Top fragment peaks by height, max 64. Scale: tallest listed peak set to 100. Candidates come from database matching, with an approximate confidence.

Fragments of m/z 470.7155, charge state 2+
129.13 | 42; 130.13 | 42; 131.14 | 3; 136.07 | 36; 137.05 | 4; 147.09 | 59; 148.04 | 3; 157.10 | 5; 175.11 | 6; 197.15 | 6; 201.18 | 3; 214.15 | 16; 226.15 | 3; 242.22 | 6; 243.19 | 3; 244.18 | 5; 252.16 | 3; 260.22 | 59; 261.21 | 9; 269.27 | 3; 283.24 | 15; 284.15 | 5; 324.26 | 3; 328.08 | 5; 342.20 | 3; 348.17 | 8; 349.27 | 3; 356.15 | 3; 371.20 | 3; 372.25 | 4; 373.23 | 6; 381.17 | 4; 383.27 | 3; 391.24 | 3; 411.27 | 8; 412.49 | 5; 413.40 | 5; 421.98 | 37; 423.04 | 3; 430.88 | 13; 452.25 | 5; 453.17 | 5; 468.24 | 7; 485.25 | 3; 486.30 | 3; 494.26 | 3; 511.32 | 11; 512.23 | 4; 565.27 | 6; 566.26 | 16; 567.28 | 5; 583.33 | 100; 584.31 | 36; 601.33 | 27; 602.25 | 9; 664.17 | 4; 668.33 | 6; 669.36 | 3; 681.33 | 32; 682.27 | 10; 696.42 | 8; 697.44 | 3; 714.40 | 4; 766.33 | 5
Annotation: 147.09 = y(1), 260.22 = y(2), 214.15 = b(2), 381.17 = b(3), 566.26 = b(5), 681.33 = b(6), 242.22 = y(2)-H2O, 197.15 = b(2)-NH3, 283.24 = b(3)-H3PO4, 411.27 = b(4)-H3PO4, 468.24 = b(5)-H3PO4, 583.33 = b(6)-H3PO4, 664.17 = b(6)-NH3, 696.42 = b(7)-H3PO4, 129.13 = a(1), 421.98 = precursor-H3PO4^2, 567.28 = b(5) 13C, 584.31 = b(6)-H3PO4 13C, 682.27 = b(6) 13C, 697.44 = b(7)-H3PO4 13C
Proposed sequence: RGS(ph)QGDIK (near certain, 99%)
Formula: C34H62N13O16P; Calculated monoisotopic mass: 939.4175 Da; Mass error: -1.1 ppm; Bond coverage: 5 of 7; Observed mass: 939.416 Da; Order not shown by the fragments: R1-G2, Q4-G5

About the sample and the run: Sample: Mus musculus. Instrument used: Orbitrap Fusion Lumos. Fragment tolerance: 0.5 m/z.